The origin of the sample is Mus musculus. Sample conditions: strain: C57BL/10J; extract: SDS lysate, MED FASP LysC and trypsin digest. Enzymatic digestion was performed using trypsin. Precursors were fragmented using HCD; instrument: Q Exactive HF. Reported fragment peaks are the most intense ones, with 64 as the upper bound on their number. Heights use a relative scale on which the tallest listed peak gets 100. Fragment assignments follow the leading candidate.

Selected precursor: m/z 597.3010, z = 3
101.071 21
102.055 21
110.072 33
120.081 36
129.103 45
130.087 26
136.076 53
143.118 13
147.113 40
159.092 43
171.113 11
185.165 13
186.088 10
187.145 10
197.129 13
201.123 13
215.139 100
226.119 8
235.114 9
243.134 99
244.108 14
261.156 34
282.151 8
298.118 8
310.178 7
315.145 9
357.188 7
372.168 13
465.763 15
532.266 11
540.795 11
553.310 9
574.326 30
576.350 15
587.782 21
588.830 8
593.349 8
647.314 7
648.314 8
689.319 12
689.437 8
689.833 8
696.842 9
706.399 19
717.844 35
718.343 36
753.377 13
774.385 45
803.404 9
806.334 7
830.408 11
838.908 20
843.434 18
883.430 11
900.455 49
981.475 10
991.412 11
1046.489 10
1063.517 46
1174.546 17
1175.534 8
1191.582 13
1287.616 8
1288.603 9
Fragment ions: 215.139 is a2, 243.134 is b2, 136.076 is imm Y, 900.455 is y8, 1063.517 is y9, 129.103 is y1-H2O, 774.385 is y13^2, 159.092 is imm W, 147.113 is y1, 718.343 is y12^2 M+1, 717.844 is y12^2, 261.156 is y2, 130.087 is y1-NH3, 101.071 is imm Q, 587.782 is y10-NH3^2, 102.055 is imm E, 838.908 is y14^2, 843.434 is y7, 1174.546 is y10-NH3, 244.108 is int GW, 197.129 is int PV, 1191.582 is y10, 372.168 is int GWQ, 143.118 is int LG-CO, 171.113 is int LG, 532.266 is y9^2, 883.430 is y8-NH3, 1046.489 is y9-NH3, 315.145 is int WQ, 647.314 is y5
What it could be:
1. IELGWQYGPVRDDNK (prob. 99%)
Mods: none
Chemical formula: C80H120N22O25
Monoisotopic mass: 1788.8795 Da
Mass error: +0.9 ppm
Share of listed intensity explained: 69%
Bonds covered: 10 of 14
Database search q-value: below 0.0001
From protein: Ryanodine receptor 2 (Ryr2, E9Q401)
Location: 898-912
Taxon: Mus musculus
Residues the ladder does not order: G4-W5, P9-V10, R11-D13